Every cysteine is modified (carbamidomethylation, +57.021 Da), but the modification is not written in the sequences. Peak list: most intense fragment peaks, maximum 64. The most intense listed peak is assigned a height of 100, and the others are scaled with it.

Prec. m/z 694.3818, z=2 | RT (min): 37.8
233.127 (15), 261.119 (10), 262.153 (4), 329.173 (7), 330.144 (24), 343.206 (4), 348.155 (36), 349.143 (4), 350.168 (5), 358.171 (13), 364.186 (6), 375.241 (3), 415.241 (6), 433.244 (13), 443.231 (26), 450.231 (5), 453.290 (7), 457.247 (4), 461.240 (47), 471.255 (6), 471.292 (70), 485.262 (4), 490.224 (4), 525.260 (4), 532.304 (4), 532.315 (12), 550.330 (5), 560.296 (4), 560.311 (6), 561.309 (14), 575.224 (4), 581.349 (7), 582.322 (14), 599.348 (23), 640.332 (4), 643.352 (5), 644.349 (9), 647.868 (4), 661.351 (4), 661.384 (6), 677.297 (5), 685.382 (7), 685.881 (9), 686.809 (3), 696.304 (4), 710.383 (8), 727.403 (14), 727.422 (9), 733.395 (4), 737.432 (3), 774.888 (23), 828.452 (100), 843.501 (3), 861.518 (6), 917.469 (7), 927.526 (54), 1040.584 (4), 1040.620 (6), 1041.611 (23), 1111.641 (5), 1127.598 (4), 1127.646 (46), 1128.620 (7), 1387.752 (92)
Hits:
* PYSLVTQQPLGGK [high, 99%]
Calculated monoisotopic mass: 1386.7507 Da | Mass error: -1.2 ppm | Explained intensity: 75% | Backbone bonds with an ion: 8 of 12 | Taxon: Caulobacter vibrioides | Precursor neutral mass: 1386.749 Da | Residues whose order the peaks leave open: P1-Y2, P9-L10, G11-K13
Fragment ions: {"471.292": "y5+", "599.348": "y6+", "727.403": "y7+", "828.452": "y8+", "927.526": "y9+", "1040.620": "y10+", "1127.646": "y11+", "261.119": "b2+", "348.155": "b3+", "461.240": "b4+", "560.311": "b5+", "661.351": "b6+", "917.469": "b8+", "1127.598": "b10+", "582.322": "y6-NH3+", "710.383": "y7-NH3+", "330.144": "b3-H2O+", "443.231": "b4-H2O+", "643.352": "b6-H2O+", "233.127": "a2+", "433.244": "a4+", "532.315": "a5+", "685.382": "p-H2O++", "685.881": "p-NH3++", "1387.752": "p+", "358.171": "int. TQQ", "364.186": "int. YSL"}

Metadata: The sample comes from Caulobacter vibrioides NA1000. Recorded for this sample: strain: NA1000; material: whole cells. Protein cleavage by trypsin. Which instrument? timsTOF Pro.